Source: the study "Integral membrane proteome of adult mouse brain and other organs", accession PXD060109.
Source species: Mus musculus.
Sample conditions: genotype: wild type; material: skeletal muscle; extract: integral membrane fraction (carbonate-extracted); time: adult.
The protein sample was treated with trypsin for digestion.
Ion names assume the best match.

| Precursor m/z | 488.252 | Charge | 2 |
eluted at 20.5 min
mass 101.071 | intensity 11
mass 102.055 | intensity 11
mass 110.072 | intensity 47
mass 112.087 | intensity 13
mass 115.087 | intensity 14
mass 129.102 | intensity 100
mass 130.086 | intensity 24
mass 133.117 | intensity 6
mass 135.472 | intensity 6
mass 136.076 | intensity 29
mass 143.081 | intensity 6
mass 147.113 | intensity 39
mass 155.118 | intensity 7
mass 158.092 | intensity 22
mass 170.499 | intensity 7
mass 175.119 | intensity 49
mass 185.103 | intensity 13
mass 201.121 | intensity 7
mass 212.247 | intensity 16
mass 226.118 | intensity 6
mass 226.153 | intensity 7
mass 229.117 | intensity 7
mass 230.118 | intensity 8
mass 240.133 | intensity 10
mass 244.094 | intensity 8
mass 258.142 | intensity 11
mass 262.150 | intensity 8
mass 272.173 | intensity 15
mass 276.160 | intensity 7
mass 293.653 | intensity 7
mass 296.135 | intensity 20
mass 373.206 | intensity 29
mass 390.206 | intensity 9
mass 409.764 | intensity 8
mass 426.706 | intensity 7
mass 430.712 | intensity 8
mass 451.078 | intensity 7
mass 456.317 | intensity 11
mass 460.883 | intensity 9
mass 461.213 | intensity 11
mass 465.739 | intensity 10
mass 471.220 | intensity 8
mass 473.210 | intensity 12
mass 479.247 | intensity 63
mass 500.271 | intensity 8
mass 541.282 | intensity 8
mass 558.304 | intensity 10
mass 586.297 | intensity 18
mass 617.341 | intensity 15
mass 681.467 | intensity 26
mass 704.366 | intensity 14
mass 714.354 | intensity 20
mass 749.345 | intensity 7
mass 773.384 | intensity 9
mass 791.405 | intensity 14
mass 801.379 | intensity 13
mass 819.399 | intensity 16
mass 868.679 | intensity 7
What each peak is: 101.071 = imm(Q), 112.087 = imm(R-NH3), 158.092 = y1-NH3, 175.119 = y1, 185.103 = b1, 262.150 = y2, 293.653 = b5++, 390.206 = y3, 473.210 = b4, 479.247 = precursor-H2O++, 558.304 = a5, 586.297 = b5, 617.341 = y5, 704.366 = y6, 714.354 = b6, 773.384 = y7-H2O, 791.405 = y7, 801.379 = b7
Possible identities:
* (+27.99)-RSSNLQSR (high, 85%)
Modifications: formylation on the N-terminus; Formula: C37H66N16O15; Backbone bonds with an ion: 7 of 7; Source protein: LIM domain-binding protein 3 (Ldb3, Q9JKS4); Protein's organism: Mus musculus; Precursor neutral mass: 974.489 Da; Order not shown by the fragments: none